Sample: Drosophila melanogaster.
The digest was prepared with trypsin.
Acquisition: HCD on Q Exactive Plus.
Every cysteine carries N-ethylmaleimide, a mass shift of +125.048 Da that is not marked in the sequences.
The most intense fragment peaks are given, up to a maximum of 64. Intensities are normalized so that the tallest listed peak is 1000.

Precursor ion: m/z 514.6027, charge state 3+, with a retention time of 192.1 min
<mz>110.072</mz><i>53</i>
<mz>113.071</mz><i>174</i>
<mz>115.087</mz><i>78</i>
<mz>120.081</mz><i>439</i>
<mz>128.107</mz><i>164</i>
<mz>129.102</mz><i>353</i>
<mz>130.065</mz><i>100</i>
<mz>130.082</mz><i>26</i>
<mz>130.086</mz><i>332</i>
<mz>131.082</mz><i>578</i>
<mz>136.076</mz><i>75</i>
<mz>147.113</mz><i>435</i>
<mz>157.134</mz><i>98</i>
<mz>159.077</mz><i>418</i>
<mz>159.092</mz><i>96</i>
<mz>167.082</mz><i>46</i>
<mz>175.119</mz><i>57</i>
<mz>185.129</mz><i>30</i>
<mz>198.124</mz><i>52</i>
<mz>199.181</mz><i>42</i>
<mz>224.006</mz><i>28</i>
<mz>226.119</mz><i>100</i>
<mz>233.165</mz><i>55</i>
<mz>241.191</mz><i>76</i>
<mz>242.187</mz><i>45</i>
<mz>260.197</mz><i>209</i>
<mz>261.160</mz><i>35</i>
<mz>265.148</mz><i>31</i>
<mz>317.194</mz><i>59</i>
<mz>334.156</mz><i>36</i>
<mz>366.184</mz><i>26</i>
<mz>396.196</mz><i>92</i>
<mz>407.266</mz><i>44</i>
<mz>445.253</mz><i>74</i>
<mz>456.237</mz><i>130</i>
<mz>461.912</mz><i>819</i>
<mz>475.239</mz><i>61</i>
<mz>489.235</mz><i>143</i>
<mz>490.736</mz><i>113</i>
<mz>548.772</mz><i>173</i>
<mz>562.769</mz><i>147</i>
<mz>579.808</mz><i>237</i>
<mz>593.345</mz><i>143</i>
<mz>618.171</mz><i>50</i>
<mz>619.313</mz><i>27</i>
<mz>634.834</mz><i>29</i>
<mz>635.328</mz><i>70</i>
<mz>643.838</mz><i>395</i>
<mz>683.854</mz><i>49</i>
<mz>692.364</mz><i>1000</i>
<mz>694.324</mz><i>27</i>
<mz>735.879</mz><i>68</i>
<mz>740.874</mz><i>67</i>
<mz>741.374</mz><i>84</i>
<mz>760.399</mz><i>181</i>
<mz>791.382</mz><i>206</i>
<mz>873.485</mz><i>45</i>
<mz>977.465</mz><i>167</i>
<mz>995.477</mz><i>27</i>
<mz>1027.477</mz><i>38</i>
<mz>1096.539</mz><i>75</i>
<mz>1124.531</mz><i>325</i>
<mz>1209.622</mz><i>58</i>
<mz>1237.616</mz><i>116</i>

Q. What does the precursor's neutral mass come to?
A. Taking the proton mass 1.00728 off the m/z and then multiplying by 3 gives 1540.786 Da.

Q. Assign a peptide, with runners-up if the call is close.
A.
- ASPQFRFDWFIK: confident, 99%

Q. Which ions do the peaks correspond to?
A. 692.364 y10 2+; 461.912 y10 3+; 131.082 a2; 120.081 Imm-F; 147.113 y1; 159.077 b2; 643.838 y9 2+; 129.102 y1-H2O; 130.086 y1-NH3; 579.808 y8 2+; 260.197 y2; 791.382 internal-PQFRFD; 593.345 y4; 226.119 internal-PQ; 159.092 Imm-W; 635.328 y9-NH3 2+; 735.879 y11 2+; 233.165 internal-FI-CO; 198.124 internal-PQ-CO; 683.854 y10-NH3 2+; 242.187 y2-H2O; 407.266 y3; 334.156 internal-WF; 261.160 internal-FI; 634.834 y9-H2O 2+